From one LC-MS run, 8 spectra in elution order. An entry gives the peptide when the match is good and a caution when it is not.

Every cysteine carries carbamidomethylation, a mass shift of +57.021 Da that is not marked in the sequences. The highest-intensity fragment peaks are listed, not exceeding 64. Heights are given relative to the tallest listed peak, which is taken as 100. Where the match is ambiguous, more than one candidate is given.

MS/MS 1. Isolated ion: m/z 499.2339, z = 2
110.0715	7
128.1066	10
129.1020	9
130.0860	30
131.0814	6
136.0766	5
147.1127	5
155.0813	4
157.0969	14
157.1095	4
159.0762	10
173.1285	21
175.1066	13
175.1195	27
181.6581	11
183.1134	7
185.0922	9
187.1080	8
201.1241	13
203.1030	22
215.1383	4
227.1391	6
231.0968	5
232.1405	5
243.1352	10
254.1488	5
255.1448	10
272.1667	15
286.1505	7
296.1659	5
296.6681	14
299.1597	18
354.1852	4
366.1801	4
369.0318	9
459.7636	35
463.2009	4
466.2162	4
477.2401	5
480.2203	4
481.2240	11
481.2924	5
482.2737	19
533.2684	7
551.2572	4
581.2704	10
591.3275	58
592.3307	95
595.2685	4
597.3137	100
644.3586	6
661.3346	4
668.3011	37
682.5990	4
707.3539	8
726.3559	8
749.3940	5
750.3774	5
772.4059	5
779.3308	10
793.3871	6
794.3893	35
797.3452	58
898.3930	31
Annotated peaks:
y(1) 175.1195
y(3) 480.2203
y(4) 581.2704
y(5) 668.3011
y(6) 797.3452
y(7) 898.3930
b(2) 201.1241
y(1)-H2O 157.1095
y(6)-H2O 779.3308
b(2)-H2O 183.1134
a(2) 173.1285
Likeliest peptide: VTESTW(+3.99)DR
How sure: high, 90%
Measured neutral mass: 996.453 Da

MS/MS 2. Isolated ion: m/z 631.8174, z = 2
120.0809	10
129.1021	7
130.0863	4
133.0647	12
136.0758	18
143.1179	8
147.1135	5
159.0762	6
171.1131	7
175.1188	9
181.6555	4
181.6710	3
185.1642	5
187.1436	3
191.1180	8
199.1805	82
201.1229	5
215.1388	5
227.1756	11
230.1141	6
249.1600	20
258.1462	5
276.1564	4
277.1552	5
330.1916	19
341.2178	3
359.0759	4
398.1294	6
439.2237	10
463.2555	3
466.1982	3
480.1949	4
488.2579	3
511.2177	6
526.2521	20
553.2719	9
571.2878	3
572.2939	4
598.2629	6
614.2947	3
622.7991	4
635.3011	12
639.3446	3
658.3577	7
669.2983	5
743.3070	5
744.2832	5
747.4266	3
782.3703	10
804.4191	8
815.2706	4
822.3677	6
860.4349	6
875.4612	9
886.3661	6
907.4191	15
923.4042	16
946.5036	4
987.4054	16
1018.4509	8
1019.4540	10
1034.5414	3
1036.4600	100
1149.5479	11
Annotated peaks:
y(1) 147.1135
y(2) 276.1564
y(3) 439.2237
y(4) 526.2521
y(8) 907.4191
y(9) 1036.4600
y(10) 1149.5479
b(2) 227.1756
y(1)-H2O 129.1021
y(1)-NH3 130.0863
y(2)-H2O 258.1462
y(9)-H2O 1018.4509
a(2) 199.1805
internal-IS 201.1229
internal-EN(-17.03)GN 398.1294
imm Y 136.0758
y(9)-H2O iso1 1019.4540
Likeliest peptide: LIEN(-17.03)GNISYEK
How sure: very low, 35%
Alternatives: LIENGN(-17.03)ISYEK (very low, 35%)
Measured neutral mass: 1261.620 Da

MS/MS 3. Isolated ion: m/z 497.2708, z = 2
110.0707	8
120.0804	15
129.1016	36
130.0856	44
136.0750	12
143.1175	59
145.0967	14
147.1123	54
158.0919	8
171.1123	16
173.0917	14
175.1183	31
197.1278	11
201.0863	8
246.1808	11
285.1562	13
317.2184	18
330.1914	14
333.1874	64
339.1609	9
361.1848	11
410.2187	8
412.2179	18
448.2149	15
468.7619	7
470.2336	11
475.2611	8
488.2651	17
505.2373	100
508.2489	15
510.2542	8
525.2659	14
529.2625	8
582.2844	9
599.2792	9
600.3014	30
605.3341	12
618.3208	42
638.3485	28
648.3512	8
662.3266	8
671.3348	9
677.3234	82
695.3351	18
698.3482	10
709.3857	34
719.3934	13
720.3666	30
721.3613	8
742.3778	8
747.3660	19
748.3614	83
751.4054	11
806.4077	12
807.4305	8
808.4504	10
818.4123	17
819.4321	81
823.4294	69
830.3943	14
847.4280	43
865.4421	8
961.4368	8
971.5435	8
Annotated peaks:
y(1) 147.1123
y(2) 246.1808
y(3) 317.2184
y(5) 525.2659
y(6) 638.3485
y(7) 709.3857
y(8) 823.4294
y(8) 2+ 412.2179
y(9) 2+ 468.7619
b(2) 171.1123
b(3) 285.1562
b(7) 677.3234
b(8) 748.3614
b(9) 847.4280
y(1)-H2O 129.1016
y(1)-NH3 130.0856
y(8)-NH3 806.4077
b(9)-NH3 830.3943
a(2) 143.1175
a(8) 720.3666
a(9) 819.4321
prec-H2O 2+ 488.2651
Likeliest peptide: GLNALADAVK with a sodium ion in place of a proton (+21.982 Da); the site is not settled
How sure: high, 90%
Measured neutral mass: 992.527 Da

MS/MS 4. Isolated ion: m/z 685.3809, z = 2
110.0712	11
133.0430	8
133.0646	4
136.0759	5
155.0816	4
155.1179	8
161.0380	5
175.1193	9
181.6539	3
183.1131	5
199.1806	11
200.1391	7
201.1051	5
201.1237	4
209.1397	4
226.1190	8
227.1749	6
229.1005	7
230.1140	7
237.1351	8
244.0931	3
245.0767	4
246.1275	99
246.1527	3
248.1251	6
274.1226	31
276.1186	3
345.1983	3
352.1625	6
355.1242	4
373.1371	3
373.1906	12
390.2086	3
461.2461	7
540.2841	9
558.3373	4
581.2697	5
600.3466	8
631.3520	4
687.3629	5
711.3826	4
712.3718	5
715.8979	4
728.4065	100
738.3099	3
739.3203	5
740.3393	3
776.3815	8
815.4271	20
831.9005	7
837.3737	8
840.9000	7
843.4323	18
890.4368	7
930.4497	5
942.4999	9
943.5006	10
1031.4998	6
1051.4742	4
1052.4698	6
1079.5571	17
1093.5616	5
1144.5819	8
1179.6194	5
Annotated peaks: none made
Likeliest peptide: no confident match
Measured neutral mass: 1368.747 Da

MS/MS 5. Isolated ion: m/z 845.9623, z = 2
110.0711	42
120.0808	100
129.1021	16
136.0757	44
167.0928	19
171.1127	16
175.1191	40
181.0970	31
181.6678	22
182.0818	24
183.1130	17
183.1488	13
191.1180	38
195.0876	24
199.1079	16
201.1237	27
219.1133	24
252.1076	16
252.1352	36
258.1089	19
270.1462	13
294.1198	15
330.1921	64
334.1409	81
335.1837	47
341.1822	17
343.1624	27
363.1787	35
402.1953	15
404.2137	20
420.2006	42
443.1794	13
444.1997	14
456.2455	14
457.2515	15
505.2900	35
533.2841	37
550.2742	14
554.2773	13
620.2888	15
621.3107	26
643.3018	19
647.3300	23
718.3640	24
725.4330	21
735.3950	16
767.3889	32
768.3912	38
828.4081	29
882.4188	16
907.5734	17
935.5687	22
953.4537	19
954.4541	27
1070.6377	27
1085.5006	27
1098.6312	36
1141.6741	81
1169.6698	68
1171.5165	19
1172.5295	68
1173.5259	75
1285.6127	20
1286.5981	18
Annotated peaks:
y(1) 182.0818
b(3) 343.1624
b(4) 456.2455
b(6) 725.4330
b(8) 935.5687
b(9) 1098.6312
b(10) 1169.6698
a(2) 201.1237
a(8) 907.5734
a(9) 1070.6377
a(10) 1141.6741
imm Y 136.0757
Likeliest peptide: DLNLLRPIYAPTAAY
How sure: high, 85%
Measured neutral mass: 1689.910 Da
Specificity: one end was not made by the enzyme

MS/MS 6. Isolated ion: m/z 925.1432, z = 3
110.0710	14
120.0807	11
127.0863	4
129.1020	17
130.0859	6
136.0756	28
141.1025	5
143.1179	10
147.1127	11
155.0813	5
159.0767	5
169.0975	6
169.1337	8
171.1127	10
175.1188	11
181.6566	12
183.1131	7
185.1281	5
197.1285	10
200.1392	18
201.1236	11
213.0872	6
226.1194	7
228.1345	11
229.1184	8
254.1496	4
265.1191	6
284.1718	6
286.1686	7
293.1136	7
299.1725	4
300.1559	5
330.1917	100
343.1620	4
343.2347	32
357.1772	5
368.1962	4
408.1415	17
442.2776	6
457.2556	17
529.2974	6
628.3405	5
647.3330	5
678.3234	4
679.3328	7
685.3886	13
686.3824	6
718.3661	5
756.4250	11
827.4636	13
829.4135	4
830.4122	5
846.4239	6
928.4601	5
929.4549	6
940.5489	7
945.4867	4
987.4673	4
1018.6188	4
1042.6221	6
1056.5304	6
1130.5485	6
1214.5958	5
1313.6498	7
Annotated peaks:
y(1) 147.1127
y(3) 343.2347
y(5) 529.2974
y(7) 685.3886
y(8) 756.4250
y(9) 827.4636
y(10) 940.5489
b(2) 228.1345
b(7) 647.3330
b(10) 945.4867
b(11) 1056.5304
b(13) 1214.5958
b(14) 1313.6498
y(1)-H2O 129.1020
y(1)-NH3 130.0859
b(10)-NH3 928.4601
a(2) 200.1392
internal-PAG 226.1194
internal-LNA 299.1725
internal-GVAD 343.1620
internal-YED 408.1415
imm H 110.0710
imm Y 136.0756
Likeliest peptide: NLPAGHGLNAQ(-17.03)TGVYEDLLAAGVADPVK
How sure: very low, 25%
Alternatives: NLPAGHGLN(-17.03)AQTGVYEDLLAAGVADPVK (very low, 10%)
Measured neutral mass: 2772.408 Da

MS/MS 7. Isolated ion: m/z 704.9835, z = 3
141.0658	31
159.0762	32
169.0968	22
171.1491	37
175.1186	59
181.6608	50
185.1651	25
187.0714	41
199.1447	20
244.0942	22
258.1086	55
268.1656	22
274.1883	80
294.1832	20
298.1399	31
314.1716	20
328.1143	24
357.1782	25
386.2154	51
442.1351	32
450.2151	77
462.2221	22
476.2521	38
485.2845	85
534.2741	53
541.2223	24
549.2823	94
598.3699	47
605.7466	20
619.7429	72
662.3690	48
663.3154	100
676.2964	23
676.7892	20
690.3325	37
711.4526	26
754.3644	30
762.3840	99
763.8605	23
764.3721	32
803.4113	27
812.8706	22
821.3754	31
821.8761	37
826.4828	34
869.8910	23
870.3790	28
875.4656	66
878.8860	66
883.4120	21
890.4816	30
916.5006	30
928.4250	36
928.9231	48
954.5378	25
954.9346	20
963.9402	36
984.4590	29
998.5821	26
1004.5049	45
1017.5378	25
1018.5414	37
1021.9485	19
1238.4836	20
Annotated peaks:
y(1) 175.1186
y(2) 274.1883
y(4) 534.2741
y(5) 663.3154
y(6) 762.3840
y(7) 875.4656
y(8) 1004.5049
y(12) 2+ 763.8605
y(13) 2+ 821.3754
y(14) 2+ 878.8860
y(15) 2+ 928.4250
y(16) 2+ 963.9402
b(2) 187.0714
b(3) 258.1086
b(4) 357.1782
b(11) 1238.4836
y(13)-NH3 2+ 812.8706
y(14)-H2O 2+ 869.8910
y(14)-NH3 2+ 870.3790
y(16)-H2O 2+ 954.9346
a(2) 159.0762
y(13) 2+ iso1 821.8761
y(15) 2+ iso1 928.9231
Likeliest peptide: ADAVDDEELLELVEMEVR + a calcium ion in place of two protons (+37.947 Da) (site open)
How sure: high, 90%
Measured neutral mass: 2111.929 Da

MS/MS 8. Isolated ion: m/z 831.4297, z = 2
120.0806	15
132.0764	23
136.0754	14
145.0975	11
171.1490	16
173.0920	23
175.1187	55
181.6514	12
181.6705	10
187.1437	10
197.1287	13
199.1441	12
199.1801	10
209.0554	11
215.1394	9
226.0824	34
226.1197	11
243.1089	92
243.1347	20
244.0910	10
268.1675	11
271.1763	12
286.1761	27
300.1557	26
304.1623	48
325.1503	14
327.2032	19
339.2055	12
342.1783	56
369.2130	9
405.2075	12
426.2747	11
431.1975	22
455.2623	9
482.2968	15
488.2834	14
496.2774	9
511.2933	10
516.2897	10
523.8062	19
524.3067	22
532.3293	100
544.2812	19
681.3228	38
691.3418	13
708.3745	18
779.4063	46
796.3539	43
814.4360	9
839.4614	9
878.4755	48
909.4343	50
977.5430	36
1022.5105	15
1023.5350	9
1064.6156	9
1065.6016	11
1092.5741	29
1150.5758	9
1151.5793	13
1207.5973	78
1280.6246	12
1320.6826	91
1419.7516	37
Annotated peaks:
y(1) 175.1187
y(2) 304.1623
y(3) 405.2075
y(5) 708.3745
y(6) 779.4063
y(7) 878.4755
y(8) 977.5430
y(9) 1092.5741
y(10) 1207.5973
y(11) 1320.6826
y(12) 1419.7516
b(2) 243.1089
b(3) 342.1783
b(4) 455.2623
y(5)-NH3 691.3418
b(2)-NH3 226.0824
b(3)-NH3 325.1503
internal-VV-CO 171.1490
internal-LT-CO 187.1437
internal-LT-H2O 197.1287
internal-VV 199.1441
internal-LT 215.1394
Likeliest peptide: NQVLDDVVAW(+3.99)LTER
How sure: high, 90%
Measured neutral mass: 1660.845 Da

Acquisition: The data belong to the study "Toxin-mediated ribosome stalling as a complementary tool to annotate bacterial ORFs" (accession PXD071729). Derived from Mycobacterium tuberculosis H37Rv. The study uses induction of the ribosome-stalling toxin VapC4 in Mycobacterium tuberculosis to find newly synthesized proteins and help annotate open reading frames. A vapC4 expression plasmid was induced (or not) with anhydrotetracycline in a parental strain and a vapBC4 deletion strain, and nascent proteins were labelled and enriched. Enzyme used for proteolysis: trypsin. Spectra from Orbitrap Eclipse.